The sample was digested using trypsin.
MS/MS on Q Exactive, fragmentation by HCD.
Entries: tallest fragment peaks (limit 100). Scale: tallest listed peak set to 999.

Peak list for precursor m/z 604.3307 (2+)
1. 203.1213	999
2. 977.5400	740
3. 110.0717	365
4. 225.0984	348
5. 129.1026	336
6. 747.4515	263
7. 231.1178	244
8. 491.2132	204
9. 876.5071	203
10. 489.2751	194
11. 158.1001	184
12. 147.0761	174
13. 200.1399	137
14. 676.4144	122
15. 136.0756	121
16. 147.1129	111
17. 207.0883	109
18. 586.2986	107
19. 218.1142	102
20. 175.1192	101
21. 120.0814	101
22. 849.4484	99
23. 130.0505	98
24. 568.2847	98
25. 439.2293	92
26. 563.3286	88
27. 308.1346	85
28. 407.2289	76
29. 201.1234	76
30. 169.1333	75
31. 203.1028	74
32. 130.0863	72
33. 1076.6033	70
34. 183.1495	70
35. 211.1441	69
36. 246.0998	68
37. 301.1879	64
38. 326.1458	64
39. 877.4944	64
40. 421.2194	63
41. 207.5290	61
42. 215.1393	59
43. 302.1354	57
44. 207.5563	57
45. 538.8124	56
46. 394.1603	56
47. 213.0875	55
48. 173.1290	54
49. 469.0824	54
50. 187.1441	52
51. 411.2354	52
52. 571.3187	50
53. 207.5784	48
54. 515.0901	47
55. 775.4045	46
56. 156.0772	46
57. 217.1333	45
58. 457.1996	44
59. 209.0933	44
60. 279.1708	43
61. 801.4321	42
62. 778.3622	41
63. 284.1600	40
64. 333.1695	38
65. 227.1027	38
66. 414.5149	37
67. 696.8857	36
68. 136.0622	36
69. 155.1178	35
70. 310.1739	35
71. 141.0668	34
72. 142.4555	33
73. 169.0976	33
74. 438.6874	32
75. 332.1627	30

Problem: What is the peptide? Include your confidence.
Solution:
#1 MVTEALRPYK [very strong, 99%]

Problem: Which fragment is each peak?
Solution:
  203.1213 a2
  977.5400 y8
  129.1026 y1-H2O
  747.4515 y6
  231.1178 b2
  876.5071 y7
  489.2751 y8++
  676.4144 y5
  136.0756 imm. Y
  147.1129 y1
  563.3286 y4
  407.2289 y3
  201.1234 int. VT
  130.0863 y1-NH3
  1076.6033 y9
  302.1354 int. TEA
  538.8124 y9++
  173.1290 int. VT-CO
  801.4321 b7
  310.1739 y2
  332.1627 b3

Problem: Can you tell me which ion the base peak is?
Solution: m/z 203.1213 is assigned as a2, that is, the first 2 residues (MV), charge 1+, minus CO.

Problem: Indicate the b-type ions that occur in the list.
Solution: b2, b3 and b7.

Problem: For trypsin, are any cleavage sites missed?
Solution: Count: 0.

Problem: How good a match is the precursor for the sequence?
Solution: The m/z calculates to 604.3288, so the error is +3.1 ppm.